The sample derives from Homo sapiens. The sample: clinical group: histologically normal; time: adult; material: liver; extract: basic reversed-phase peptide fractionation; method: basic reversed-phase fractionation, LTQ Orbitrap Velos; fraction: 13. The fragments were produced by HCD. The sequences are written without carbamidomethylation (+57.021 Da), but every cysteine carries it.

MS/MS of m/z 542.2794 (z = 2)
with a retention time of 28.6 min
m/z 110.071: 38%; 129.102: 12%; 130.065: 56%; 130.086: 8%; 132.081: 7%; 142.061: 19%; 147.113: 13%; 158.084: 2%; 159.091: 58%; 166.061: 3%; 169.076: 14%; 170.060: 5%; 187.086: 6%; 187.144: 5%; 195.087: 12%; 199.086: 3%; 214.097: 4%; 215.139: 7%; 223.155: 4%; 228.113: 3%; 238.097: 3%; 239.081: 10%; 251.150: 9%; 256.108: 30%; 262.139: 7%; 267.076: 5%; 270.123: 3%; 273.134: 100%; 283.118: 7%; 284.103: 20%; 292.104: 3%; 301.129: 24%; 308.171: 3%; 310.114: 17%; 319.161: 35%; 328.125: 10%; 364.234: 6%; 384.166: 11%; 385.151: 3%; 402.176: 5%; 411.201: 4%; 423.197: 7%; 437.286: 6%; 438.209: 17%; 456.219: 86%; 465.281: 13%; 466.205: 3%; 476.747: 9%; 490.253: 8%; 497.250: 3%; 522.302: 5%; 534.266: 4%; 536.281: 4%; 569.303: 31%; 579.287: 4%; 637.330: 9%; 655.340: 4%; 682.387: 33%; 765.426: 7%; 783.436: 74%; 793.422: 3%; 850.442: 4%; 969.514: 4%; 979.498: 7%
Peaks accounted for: 110.071 is imm. H, 129.102 is y1-H2O+, 130.086 is y1-NH3+, 147.113 is y1+, 159.091 is imm. W, 187.144 is int TL-CO, 195.087 is int HG, 215.139 is int TL, 223.155 is int IH-CO, 251.150 is int IH, 262.139 is y2+, 273.134 is a2+, 283.118 is b2-H2O+, 284.103 is b2-NH3+, 301.129 is b2+, 308.171 is int IHG, 310.114 is int HGD, 319.161 is y3+, 364.234 is int LIH, 384.166 is b3-H2O+, 385.151 is b3-NH3+, 402.176 is b3+, 423.197 is int IHGD, 438.209 is y4-H2O+, 456.219 is y4+, 465.281 is int TLIH, 476.747 is y8-NH3++, 497.250 is b4-H2O+, 569.303 is y5+, 682.387 is y6+, 765.426 is y7-H2O+, 783.436 is y7+, 969.514 is y8+
Candidates: {"NWTLIHGDK": 0.99}
Theoretical neutral mass: 1082.5509 Da
Error: -6.1 ppm
Intensity explained: 73%
Bonds covered: 8 of 8
Source protein: Cytosolic 10-formyltetrahydrofolate dehydrogenase (ALDH1L1, O75891)
Taxon: Homo sapiens